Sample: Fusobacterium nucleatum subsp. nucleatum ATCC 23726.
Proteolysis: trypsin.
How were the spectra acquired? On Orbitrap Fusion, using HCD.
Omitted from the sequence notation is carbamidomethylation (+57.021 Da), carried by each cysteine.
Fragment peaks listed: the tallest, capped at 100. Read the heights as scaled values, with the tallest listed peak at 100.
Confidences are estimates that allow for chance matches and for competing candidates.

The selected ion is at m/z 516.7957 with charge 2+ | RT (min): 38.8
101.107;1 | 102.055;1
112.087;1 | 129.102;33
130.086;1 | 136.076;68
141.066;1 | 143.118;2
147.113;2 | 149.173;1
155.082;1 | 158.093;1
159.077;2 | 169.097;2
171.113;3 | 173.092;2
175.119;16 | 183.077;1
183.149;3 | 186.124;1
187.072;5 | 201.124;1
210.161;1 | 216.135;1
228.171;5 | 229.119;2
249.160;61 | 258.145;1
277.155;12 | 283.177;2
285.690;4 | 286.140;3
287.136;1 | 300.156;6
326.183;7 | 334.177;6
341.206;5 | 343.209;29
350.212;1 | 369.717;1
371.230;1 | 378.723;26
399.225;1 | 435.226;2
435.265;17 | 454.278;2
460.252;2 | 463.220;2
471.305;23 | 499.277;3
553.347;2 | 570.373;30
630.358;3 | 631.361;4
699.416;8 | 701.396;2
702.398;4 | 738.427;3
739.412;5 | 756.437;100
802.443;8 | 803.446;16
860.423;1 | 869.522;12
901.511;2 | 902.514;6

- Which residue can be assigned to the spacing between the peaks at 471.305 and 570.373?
  The observed gap, 99.068, agrees with the residue mass of valine (V), 99.068.

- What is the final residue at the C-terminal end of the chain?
  The residue is arginine (R).

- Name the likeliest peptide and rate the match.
  YLGEVKPAR
P(correct): 0.99
Not ruled out: -

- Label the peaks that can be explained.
  101.107 is imm K; 102.055 is imm E; 112.087 is imm R-NH3; 136.076 is imm Y; 143.118 is internal LG-CO; 158.093 is y(1)-NH3; 159.077 is internal GE-CO; 169.097 is internal PA; 171.113 is internal LG; 175.119 is y(1); 187.072 is internal GE; 201.124 is internal EV-CO; 228.171 is internal VK; 229.119 is internal EV; 249.160 is a(2); 277.155 is b(2); 285.690 is y(5)^2+; 286.140 is internal GEV; 300.156 is internal LGE; 326.183 is y(3)-NH3; 334.177 is b(3); 341.206 is y(6)-H2O^2+; 343.209 is y(3); 350.212 is y(6)^2+; 369.717 is y(7)-H2O^2+; 378.723 is y(7)^2+; 399.225 is internal LGEV; 435.226 is a(4); 435.265 is y(8)^2+; 454.278 is y(4)-NH3; 463.220 is b(4); 471.305 is y(4); 553.347 is y(5)-NH3; 570.373 is y(5); 699.416 is y(6); 738.427 is y(7)-H2O; 739.412 is y(7)-NH3; 756.437 is y(7); 869.522 is y(8)

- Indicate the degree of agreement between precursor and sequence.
  Computed m/z 516.7955, giving +0.5 ppm error.

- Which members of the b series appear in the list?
  b2, b3 and b4.

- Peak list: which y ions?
  y1, y3, y4, y5, y6, y7 and y8.

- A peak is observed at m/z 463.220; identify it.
  Identity of m/z 463.220: b(4) - the first 4 residues (YLGE), charge 1+.